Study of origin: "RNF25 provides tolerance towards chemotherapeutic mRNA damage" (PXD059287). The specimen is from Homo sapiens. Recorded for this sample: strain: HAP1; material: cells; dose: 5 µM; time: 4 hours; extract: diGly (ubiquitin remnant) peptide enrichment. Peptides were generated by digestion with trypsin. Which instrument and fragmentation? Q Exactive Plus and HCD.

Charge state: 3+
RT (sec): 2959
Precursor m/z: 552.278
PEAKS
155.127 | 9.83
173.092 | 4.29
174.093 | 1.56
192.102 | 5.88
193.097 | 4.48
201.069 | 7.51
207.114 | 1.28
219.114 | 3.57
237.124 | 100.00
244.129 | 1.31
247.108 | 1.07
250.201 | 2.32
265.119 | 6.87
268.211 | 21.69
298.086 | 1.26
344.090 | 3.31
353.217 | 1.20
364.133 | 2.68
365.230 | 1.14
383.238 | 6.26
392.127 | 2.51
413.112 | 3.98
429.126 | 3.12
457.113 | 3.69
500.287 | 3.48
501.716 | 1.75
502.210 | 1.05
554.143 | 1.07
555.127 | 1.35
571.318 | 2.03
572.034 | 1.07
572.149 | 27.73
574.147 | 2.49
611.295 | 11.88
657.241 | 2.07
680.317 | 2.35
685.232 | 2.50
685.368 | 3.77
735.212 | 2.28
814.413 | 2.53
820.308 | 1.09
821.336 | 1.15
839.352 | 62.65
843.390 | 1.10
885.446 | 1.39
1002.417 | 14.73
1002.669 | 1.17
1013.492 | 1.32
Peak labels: 353.217 [y3] | 500.287 [y4] | 571.318 [y5] | 685.368 [y6] | 814.413 [y7] | 885.446 [y8] | 1013.492 [y10] | 173.092 [b2] | 244.129 [b3]
Peptide matches:
1. TAAANAAAGAAENAFR(+10.01)AP, 90%
Matched intensity: 6%
Bonds covered: 9 of 17
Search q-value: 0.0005
Species: Homo sapiens
Precursor neutral mass: 1653.812 Da
Residues the ladder does not order: T1-A2, A4-A8, G9-A10, R16-P18